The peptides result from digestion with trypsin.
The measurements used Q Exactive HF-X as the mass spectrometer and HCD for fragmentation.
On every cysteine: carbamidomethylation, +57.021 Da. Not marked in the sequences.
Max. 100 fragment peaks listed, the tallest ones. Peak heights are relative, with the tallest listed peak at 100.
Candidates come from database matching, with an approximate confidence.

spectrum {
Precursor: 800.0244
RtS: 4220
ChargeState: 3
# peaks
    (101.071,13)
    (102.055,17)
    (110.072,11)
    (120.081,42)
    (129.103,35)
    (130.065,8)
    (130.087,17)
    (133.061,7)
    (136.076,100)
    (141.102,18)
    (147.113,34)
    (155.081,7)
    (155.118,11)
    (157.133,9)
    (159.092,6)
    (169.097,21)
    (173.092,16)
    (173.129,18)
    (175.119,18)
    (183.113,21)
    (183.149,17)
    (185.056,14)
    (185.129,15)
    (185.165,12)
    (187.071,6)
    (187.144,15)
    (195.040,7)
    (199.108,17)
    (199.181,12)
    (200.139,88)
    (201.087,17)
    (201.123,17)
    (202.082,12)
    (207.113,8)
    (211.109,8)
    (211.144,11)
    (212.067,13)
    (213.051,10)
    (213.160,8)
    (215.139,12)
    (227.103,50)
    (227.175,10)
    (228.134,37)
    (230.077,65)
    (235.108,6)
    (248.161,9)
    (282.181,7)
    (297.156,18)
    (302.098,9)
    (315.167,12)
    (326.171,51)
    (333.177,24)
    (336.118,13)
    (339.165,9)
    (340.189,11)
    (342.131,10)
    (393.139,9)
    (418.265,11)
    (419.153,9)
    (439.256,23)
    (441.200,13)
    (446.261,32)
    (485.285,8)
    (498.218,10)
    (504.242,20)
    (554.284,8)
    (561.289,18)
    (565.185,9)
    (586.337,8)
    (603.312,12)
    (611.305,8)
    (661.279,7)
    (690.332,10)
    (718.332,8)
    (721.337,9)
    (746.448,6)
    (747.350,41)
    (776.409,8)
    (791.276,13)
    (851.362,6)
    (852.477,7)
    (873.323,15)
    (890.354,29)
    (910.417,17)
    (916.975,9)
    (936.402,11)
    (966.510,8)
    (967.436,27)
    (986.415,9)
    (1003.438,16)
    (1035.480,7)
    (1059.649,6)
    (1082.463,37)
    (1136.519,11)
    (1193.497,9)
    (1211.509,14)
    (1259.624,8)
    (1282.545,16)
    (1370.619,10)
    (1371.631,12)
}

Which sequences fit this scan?
  DNYGDPEVIIAEN[Deamidated]GYGEDLGEK 99%

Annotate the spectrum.
imm(E) (102.055) | y1-H2O (129.103) | y1-NH3 (130.087) | imm(Y) (136.076) | y1 (147.113) | a2 (202.082) | b2-H2O (212.067) | b2-NH3 (213.051) | b2 (230.077) | int(EN[Deamidated]G) (302.098) | y3-H2O (315.167) | int(PEV) (326.171) | y3 (333.177) | int(YGD) (336.118) | int(DPE) (342.131) | b3 (393.139) | int(PEVI) (439.256) | int(DPEV) (441.200) | y4 (446.261) | y5 (561.289) | b5 (565.185) | y6 (690.332) | y7 (747.350) | b8-NH3 (873.323) | b8 (890.354) | y8 (910.417) | y9 (967.436) | b9-NH3 (986.415) | b9 (1003.438) | y10 (1082.463) | y11-H2O (1193.497) | y11 (1211.509) | y12 (1282.545)